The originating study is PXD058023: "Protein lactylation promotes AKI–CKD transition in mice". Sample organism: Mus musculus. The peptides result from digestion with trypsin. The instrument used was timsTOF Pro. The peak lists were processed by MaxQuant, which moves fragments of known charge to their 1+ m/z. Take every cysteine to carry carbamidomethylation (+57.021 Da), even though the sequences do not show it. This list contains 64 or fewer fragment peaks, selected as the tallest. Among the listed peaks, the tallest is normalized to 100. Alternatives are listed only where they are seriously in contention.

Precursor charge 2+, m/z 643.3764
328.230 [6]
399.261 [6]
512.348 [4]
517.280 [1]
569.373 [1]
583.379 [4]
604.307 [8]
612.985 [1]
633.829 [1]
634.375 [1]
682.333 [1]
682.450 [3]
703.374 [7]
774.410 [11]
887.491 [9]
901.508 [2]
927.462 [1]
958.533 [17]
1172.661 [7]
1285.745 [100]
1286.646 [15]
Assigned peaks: b2+ at 328.230; b3+ at 399.261; b4+ at 512.348; y4+ at 517.280; b5+ at 583.379; y5+ at 604.307; p-H2O++ at 634.375; b6+ at 682.450; y6+ at 703.374; y7+ at 774.410; y8+ at 887.491; y9+ at 958.533; y10+ at 1172.661; p+ at 1285.745
Top hit: IK[hydroxyisobutyryl]ALAVSDLNR, probability 90%
Chemical formula: C56H100N16O18
Calculated mass: 1284.7402 Da
Explained intensity: 89%
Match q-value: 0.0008
Measured neutral mass: 1284.738 Da